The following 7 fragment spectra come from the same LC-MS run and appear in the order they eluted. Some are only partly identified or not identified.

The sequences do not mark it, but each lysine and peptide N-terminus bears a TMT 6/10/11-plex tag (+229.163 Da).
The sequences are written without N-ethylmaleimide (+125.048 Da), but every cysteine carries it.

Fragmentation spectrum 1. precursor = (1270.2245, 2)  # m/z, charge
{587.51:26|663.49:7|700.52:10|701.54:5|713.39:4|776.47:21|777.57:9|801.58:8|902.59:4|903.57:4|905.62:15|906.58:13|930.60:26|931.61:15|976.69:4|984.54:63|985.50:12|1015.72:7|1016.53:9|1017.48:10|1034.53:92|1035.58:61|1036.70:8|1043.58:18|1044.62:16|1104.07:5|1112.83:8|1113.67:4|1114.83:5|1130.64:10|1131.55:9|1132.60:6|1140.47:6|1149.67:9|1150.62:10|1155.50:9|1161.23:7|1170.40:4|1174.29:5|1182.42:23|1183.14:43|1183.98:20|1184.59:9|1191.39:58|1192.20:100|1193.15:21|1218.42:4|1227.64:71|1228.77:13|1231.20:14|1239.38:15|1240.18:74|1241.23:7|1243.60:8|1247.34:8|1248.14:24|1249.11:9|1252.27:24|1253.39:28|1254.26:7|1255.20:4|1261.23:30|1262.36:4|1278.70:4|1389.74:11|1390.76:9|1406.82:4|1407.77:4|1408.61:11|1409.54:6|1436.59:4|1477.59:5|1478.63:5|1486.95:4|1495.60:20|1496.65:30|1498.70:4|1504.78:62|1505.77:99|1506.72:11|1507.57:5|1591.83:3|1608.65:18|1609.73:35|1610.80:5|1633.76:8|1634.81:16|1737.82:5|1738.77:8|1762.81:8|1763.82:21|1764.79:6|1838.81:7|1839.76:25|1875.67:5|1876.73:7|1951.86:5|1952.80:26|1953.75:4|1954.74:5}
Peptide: KLTELSMQDEELMKR via the M+1 peak - 0.99
Marked peaks: b1 = 587.51, y3 = 663.49, b2 = 700.52, b2 iso1 = 701.54, y4 = 776.47, y4 iso1 = 777.57, b3 = 801.58, a4 = 902.59, y5 = 905.62, b4 = 930.60, b4 iso1 = 931.61, y14++ = 976.69, a5 = 1015.72, y6-H2O = 1016.53, y6-NH3 = 1017.48, y6 = 1034.53, y6 iso1 = 1035.58, b5 = 1043.58, b6 = 1130.64, y7 = 1149.67, b14++ = 1183.14, b8 = 1389.74, b8 iso1 = 1390.76, y9 = 1408.61, y9 iso1 = 1409.54, y10-NH3 = 1478.63, b9-H2O = 1486.95, y10 = 1495.60, b9 = 1504.78, y11-NH3 = 1591.83, y11 = 1608.65, b10 = 1633.76, y12 = 1737.82, b11 = 1762.81, y13 = 1838.81, y14 = 1951.86

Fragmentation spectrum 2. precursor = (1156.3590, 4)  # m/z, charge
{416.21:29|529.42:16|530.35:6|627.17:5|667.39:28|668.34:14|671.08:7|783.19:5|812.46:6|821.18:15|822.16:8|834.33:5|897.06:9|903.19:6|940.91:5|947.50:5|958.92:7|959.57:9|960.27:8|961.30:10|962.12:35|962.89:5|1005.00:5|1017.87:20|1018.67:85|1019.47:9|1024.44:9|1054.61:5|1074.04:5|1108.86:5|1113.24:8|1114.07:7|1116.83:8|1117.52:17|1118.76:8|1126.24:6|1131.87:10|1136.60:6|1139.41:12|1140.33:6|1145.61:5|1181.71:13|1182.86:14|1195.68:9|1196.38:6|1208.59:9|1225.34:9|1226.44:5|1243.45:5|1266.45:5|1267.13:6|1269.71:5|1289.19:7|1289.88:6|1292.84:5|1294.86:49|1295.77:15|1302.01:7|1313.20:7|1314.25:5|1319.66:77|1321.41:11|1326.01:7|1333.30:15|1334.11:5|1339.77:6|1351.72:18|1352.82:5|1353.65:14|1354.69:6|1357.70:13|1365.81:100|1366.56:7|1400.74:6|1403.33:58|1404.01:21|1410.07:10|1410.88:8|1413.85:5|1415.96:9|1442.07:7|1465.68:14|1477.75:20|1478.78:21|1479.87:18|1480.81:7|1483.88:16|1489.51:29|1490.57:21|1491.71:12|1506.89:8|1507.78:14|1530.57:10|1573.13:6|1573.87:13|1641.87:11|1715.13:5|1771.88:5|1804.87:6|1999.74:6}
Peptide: ADLPPPEEEKVEEIPEEWELYYPQ[Deamidated]KLDLEYSR - 0.45 / ADLPPPEEEKVEEIPEEWELYYPQKLDLEYSR via the M+1 peak - 0.20
The extra dalton could be deamidation or an isotope peak.
Marked peaks, taking the likeliest candidate: b2 = 416.21, b3 = 529.42, b3 iso1 = 530.35, y5 = 667.39, y5 iso1 = 668.34, b10++ = 783.19, b12++ = 897.06, y12++ = 903.19, y13++ = 959.57, y23+++ = 1139.41, y16++ = 1181.71, b17++ = 1195.68, y25+++ = 1225.34, y18++ = 1294.86, b27+++ = 1319.66, y28+++ = 1333.30, b19++ = 1353.65, y29+++ = 1365.81, y30+++ = 1403.33, b20++ = 1410.07, y20++ = 1415.96, y10 = 1478.78, y10 iso1 = 1479.87, b22++ = 1573.13, y11 = 1641.87, y12 = 1804.87

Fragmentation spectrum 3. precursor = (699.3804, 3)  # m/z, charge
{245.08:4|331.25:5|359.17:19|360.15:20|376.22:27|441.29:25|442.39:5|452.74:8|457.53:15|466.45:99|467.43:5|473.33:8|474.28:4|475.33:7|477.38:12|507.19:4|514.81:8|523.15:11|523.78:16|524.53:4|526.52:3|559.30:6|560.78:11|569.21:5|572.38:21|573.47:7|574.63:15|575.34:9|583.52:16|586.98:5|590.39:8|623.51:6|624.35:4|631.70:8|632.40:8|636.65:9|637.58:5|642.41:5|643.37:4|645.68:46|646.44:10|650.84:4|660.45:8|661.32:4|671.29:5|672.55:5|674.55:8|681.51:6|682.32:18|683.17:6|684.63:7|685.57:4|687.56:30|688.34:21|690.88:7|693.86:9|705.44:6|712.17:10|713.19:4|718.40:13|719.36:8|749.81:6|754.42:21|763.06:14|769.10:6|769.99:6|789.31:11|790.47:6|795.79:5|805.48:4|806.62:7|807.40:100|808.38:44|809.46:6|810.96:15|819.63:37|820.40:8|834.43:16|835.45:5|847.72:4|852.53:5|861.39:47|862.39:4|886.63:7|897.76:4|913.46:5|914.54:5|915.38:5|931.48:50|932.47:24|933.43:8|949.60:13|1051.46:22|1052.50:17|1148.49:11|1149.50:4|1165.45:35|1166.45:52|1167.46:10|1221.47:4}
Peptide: no confident match

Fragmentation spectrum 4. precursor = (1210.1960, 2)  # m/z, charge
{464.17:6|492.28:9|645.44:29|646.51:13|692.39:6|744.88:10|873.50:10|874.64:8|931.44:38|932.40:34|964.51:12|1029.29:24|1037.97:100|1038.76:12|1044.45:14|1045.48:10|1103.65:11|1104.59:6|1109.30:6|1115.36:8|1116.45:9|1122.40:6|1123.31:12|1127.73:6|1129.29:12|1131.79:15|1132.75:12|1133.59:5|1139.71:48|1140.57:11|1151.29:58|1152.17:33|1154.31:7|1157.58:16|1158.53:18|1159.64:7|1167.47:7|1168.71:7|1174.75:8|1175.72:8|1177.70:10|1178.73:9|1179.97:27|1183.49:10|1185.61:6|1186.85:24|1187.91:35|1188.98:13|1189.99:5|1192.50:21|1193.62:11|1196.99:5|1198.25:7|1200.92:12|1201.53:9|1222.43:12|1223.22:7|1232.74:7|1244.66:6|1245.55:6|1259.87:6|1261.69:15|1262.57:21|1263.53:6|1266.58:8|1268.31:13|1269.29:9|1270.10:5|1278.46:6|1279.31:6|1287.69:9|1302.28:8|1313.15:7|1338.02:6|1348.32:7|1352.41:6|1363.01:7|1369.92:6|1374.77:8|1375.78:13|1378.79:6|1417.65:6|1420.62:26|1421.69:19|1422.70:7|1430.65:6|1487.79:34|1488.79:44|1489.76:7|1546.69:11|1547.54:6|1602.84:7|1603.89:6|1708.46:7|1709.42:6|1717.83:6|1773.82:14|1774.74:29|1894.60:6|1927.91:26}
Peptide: DFPLN[Deamidated]DLLSATELDKIR - 0.50 / DFPLNDLLSATELDKIR via the M+1 peak - 0.40
The extra dalton could be deamidation or an isotope peak.
Marked peaks, taking the likeliest candidate: a2 = 464.17, b2 = 492.28, y3 = 645.44, y3 iso1 = 646.51, y11++ = 744.88, y5 = 873.50, y15++ = 964.51, y16++ = 1037.97, b7 = 1045.48, y7 = 1103.65, y7 iso1 = 1104.59, y8-NH3 = 1157.58, b8 = 1158.53, b8 iso1 = 1159.64, y8 = 1174.75, p-H2O++ = 1200.92, y9-NH3 = 1244.66, b9 = 1245.55, y9 = 1261.69, y10 = 1374.77, b11 = 1417.65, y11 = 1487.79, b12 = 1546.69, b12 iso1 = 1547.54, y12 = 1602.84, y12 iso1 = 1603.89, y13 = 1717.83, b14 = 1774.74, y15 = 1927.91

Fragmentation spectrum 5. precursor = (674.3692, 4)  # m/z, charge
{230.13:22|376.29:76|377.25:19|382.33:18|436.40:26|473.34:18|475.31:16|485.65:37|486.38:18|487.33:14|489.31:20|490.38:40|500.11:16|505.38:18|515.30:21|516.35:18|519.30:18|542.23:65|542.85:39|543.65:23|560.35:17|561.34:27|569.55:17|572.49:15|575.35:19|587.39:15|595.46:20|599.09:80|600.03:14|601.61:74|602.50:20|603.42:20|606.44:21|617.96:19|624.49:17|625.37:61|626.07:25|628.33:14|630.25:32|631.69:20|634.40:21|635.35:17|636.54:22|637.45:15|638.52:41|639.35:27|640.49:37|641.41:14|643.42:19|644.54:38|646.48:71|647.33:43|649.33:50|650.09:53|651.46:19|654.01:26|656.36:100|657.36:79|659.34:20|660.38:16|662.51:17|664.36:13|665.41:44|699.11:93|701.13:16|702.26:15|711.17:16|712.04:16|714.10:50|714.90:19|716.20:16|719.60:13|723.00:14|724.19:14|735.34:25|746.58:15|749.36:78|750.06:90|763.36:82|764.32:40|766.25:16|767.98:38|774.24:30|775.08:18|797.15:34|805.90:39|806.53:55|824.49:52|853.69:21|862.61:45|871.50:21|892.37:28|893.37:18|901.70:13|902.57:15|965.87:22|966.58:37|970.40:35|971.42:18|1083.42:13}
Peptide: DNIACVILTFKEPFGTEGR via the M+1 peak - 0.99
Marked peaks: y5 = 519.30, y9++ = 625.37, b9-H2O++ = 640.49, b4 = 643.42, b9++ = 649.33, y10++ = 699.11, b10-H2O++ = 714.10, b10++ = 723.00, y11++ = 749.36, y7 = 763.36, y7 iso1 = 764.32, y12++ = 805.90, y13++ = 862.61, b5 = 871.50, y8 = 892.37, y8 iso1 = 893.37, b11++ = 901.70, b6 = 970.40, b6 iso1 = 971.42, b7 = 1083.42

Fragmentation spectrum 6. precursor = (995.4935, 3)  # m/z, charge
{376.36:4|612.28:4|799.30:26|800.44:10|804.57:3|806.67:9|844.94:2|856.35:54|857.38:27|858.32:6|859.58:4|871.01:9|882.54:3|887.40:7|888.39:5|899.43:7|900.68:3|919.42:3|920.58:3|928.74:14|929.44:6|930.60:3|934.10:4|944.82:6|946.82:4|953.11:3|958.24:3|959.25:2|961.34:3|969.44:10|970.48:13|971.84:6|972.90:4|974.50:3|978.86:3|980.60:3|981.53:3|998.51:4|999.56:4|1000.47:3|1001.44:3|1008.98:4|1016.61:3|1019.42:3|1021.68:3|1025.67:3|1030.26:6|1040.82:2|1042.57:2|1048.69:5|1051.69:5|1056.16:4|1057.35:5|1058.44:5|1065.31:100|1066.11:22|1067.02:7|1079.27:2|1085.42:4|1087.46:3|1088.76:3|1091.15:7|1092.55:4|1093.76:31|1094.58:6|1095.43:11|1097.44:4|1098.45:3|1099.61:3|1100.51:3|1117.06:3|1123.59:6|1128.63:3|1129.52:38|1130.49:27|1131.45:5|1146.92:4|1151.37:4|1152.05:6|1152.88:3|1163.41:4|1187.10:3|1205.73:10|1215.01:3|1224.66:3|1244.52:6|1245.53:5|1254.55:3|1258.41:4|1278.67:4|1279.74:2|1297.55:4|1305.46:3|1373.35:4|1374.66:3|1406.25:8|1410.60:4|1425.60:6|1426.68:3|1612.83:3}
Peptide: ITGTN[Ammonia-loss]AEVMPAQWEFQIGPCEGIR - 0.35
Marked peaks: y6 = 799.30, y6 iso1 = 800.44, b13++ = 806.67, y7 = 856.35, y7 iso1 = 857.38, b14++ or y14-H2O++ = 871.01, b7 = 899.43, y15++ = 928.74, y8 = 969.44, a8 = 970.48, b8 = 998.51, b17++ = 1065.31, b18++ = 1093.76, y9 = 1097.44, y9 iso1 = 1098.45, b9 = 1129.52, b9 iso1 = 1130.49, y10 = 1244.52, y10 iso1 = 1245.53, b11 = 1297.55, b12 = 1425.60, b12 iso1 = 1426.68

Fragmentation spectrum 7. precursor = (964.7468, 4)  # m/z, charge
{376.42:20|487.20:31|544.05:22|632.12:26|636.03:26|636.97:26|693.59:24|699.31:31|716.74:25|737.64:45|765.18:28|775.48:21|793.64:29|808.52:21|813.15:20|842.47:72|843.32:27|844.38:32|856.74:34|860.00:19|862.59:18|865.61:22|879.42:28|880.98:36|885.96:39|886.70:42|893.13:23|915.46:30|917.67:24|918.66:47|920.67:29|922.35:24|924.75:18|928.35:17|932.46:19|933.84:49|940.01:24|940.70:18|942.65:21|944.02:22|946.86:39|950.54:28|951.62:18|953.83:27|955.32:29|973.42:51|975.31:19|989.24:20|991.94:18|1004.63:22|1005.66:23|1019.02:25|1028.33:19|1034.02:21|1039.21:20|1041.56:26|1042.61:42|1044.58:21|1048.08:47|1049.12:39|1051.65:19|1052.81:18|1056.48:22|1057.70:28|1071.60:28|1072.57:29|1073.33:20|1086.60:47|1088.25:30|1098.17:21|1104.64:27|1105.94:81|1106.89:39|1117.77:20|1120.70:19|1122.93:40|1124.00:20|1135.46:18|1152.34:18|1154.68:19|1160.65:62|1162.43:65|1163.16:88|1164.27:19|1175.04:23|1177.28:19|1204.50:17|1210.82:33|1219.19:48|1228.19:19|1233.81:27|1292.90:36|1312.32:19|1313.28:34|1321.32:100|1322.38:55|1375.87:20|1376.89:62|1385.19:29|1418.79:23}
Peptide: AVSPEEMLQGFLNN[Deamidated]NSHLDKDCGELILQR via the M+1 peak - 0.65 / AVSPEEMLQGFLN[Deamidated]NNSHLDKDCGELILQR via the M+1 peak - 0.15
Marked peaks, taking the likeliest candidate: b3 = 487.20, y15+++ = 699.31, y16+++ = 737.64, y10++ = 765.18, b6 = 842.47, b6 iso1 = 843.32, b14++ = 880.98, b7 = 973.42, y15++ = 1048.08, y8 = 1056.48, b8 = 1086.60, y16++ = 1105.94, y17++ = 1162.43, y18++ = 1219.19, y19++ = 1292.90, y20++ = 1321.32, y21++ = 1385.19, b11 = 1418.79

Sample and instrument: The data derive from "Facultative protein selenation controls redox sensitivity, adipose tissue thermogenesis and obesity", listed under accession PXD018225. The sample derives from Mus musculus. Digested with trypsin. Measured on LTQ Orbitrap Velos (CID). Fragments were measured at unit resolution, so match them within 0.5 m/z.